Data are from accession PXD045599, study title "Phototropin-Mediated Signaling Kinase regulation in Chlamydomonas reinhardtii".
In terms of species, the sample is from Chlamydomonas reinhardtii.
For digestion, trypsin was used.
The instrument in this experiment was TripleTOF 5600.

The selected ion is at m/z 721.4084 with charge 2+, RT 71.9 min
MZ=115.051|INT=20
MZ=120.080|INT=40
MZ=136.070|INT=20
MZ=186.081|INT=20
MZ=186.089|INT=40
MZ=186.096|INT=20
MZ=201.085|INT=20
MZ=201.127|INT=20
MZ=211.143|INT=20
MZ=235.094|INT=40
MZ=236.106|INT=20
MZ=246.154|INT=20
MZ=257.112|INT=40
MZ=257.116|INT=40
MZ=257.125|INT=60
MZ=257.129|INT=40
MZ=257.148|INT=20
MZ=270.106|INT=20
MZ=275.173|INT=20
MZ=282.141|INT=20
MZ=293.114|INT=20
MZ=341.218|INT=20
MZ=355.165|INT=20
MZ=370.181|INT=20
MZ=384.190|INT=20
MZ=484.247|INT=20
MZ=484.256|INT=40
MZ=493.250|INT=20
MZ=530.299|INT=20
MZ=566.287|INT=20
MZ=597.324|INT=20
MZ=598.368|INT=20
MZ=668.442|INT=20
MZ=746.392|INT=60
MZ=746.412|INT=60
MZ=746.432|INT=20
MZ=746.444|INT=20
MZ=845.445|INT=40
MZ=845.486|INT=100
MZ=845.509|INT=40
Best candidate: (+43.01)-AAALNIVPTTTGAAK
Match confidence: 40%
Other candidates: something unlisted (confidence 60%)
Labelled peaks: 115.051: b1, 186.089: b2, 201.127: y2-NH3, 257.125: b3, 341.218: internal LNI, 484.256: b5, 530.299: y6-H2O, 746.412: y8, 845.486: y9